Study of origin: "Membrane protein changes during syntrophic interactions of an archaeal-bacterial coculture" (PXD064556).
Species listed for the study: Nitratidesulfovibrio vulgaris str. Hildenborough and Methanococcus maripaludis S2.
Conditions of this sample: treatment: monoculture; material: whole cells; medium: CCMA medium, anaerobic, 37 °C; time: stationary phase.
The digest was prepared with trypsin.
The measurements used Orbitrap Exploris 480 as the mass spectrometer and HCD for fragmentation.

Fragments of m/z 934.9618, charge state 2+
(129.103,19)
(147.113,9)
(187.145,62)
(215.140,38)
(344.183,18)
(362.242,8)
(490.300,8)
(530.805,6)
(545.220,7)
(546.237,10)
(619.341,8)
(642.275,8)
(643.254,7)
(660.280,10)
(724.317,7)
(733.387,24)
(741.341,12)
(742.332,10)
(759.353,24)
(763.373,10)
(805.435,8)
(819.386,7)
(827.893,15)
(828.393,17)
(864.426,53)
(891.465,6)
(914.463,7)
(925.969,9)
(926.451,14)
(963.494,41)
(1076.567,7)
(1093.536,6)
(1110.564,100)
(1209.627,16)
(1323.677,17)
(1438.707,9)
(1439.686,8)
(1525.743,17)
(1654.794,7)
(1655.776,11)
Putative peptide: TLESDNVFVMNEQSKK
ID confidence: 0.99
Calculated mass: 1867.8986 Da | Precursor error: +5.6 ppm | Bonds covered: 13 of 15 | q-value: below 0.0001 | Protein match: Uncharacterized protein (MMP0042, Q6M175) | Location: 68-83 | Taxon: Methanococcus maripaludis | Stretches of unproven order: T1-L2, S14-K15
Peak identities:
ion	m/z
y1	147.11
y3	362.24
y4	490.30
y5	619.34
y6	733.39
y7	864.43
y8	963.49
y9	1110.56
y10	1209.63
y11	1323.68
y12	1438.71
y13	1525.74
y13²⁺	763.37
y14	1654.79
y14²⁺	827.89
b2	215.14
b3	344.18
b5	546.24
b6	660.28
b7	759.35
y1-H2O	129.10
y9-NH3	1093.54
y14-NH3²⁺	819.39
b6-H2O	642.28
b6-NH3	643.25
b7-H2O	741.34
b7-NH3	742.33
a2	187.15
p-NH3²⁺	926.45
y14²⁺ M+1	828.39